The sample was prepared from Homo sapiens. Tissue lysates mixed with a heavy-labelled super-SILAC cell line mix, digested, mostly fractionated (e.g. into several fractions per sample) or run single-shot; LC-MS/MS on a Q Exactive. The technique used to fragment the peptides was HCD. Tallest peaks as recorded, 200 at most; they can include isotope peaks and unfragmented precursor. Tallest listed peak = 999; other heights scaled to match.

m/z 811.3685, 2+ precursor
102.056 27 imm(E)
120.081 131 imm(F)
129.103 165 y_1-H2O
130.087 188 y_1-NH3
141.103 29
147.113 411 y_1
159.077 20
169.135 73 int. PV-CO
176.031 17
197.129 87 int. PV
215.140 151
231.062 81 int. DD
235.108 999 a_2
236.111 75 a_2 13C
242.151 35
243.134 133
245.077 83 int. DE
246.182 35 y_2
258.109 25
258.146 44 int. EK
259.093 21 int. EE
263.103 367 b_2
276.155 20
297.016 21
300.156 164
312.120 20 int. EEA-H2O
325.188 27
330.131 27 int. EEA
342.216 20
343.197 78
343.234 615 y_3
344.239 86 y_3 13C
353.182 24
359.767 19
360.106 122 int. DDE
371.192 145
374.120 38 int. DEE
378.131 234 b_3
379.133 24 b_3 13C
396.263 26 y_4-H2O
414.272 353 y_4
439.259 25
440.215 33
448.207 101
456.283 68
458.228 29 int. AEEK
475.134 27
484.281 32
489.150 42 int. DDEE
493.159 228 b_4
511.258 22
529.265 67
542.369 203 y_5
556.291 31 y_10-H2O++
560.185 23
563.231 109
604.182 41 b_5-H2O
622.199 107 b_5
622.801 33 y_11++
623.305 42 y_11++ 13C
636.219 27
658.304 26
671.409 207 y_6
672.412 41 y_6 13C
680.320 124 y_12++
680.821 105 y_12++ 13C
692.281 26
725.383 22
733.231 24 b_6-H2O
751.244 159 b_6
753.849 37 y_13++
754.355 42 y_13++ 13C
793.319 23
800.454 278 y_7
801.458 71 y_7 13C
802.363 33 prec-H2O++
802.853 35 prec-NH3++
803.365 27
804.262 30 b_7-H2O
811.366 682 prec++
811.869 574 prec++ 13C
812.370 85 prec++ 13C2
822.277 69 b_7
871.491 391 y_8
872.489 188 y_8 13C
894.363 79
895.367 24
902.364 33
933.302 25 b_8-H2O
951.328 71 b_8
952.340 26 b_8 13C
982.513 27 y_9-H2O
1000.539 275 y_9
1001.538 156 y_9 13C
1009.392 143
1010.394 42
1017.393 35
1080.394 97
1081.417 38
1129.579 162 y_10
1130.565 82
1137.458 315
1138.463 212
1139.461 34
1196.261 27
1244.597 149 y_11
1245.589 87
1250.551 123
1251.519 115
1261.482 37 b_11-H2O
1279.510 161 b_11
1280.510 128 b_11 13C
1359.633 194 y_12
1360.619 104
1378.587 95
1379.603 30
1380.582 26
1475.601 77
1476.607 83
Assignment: DFDDEEAEEKAPVK (99%)
Chemical formula: C69H104N16O29
Theoretical neutral mass: 1620.7155 Da
Explained intensity: 73%
Bond coverage: 13 of 13
From protein: Nucleophosmin (NPM1, P06748)
Location: 180-193
Organism: Homo sapiens
Order taken from the database: none